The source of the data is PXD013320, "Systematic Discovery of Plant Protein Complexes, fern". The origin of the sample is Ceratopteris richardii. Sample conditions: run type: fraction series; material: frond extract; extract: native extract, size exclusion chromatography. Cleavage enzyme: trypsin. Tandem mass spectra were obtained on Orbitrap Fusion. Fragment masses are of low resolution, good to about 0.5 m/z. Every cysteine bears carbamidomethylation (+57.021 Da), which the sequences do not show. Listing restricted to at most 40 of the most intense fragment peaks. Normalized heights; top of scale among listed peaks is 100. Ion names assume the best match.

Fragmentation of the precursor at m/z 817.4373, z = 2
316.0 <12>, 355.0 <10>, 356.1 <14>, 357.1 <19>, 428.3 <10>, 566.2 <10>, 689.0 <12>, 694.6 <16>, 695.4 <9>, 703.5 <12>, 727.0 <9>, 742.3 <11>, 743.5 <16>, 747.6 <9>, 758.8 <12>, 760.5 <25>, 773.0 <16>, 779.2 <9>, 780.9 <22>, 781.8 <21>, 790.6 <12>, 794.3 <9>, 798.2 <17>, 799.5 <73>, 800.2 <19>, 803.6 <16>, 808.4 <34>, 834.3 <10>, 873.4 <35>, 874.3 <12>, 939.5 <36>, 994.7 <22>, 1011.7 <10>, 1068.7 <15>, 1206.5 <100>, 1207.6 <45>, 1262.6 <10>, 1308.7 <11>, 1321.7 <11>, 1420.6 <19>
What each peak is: 566.2 is y6+, 1206.5 is y12+, 1420.6 is y14+ +LT, 428.3 is b4+, 1068.7 is b10+, 939.5 is y9+ or b9+, 1207.6 is y12+ isotope
Candidates: {"VNLTPVALMEGGSFAK": 0.90}
Chemical formula: C73H120N18O22S | Bond coverage: 3 of 15 | Taxon: Ceratopteris richardii | Neutral mass: 1632.860 Da | Stretches of unproven order: V1-N2, L3-T4, P5-E10, G11-K16